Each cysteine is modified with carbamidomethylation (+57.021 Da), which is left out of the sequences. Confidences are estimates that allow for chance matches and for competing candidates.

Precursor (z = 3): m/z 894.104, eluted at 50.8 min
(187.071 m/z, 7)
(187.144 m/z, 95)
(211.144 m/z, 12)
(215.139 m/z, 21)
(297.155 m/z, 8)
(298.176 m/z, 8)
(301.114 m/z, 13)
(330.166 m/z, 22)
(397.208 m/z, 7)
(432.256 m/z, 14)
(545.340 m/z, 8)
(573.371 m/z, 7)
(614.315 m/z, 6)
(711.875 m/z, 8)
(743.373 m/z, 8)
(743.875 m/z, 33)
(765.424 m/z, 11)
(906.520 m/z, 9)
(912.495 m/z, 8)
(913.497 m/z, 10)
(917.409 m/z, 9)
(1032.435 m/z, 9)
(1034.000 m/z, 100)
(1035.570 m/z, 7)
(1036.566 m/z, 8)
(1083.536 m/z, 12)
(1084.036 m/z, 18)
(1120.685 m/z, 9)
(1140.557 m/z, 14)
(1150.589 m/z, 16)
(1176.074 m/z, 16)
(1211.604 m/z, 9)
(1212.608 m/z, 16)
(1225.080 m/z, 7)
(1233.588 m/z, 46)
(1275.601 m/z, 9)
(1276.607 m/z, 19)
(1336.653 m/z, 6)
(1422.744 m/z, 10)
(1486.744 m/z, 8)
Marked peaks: y5 (573.37) | y7 +WF (906.52) | y8 +E (1035.57) | y9 +D (1150.59) | y11 +AD (1336.65) | y17^2+ (1034.00) | y18^2+ +V (1083.54) | y19^2+ +N (1140.56) | y20^2+ +A (1176.07) | y21^2+ +D (1233.59) | b2 +TI (215.14) | b3 +D (330.17) | b6 +ANV (614.32) | y21-NH3^2+ (1225.08) | b11-NH3 (1212.61) | a2 (187.14) | int PAQ (297.16) | int DAN (301.11) | y8 isotope (1036.57) | y18^2+ isotope (1084.04)
Candidate sequences: {"TIDANVPAQYRDADDEWFALTLR": "fairly high"}
Formula: C119H178N32O39; Matched intensity: 67%; Bond coverage: 10 of 22; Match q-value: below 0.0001; Organism: Aliivibrio salmonicida; Observed mass: 2679.290 Da; Residues whose order the peaks leave open: T1-I2, P7-D12, A13-D14, W17-F18, A19-R23
Another precursor seems to contribute: ADIPLSEM(+15.99)FGYIGSLR/2 at m/z 892.95, with b2 (187.07) | b4 (397.21) | y4 (432.26) | y5 (545.34) | y7 (765.42) | y8 (912.50) | y11 (1275.60)

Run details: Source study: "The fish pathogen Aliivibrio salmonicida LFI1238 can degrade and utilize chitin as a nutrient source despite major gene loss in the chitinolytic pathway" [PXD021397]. The sample is from Aliivibrio salmonicida LFI1238. Sample details: strain: LFI1238; medium: minimal medium with 1% beta-chitin as sole carbon source; time: mid-exponential phase. The proteins were cleaved with trypsin. The peptide ions were fragmented by HCD; the mass spectrometer was Q Exactive.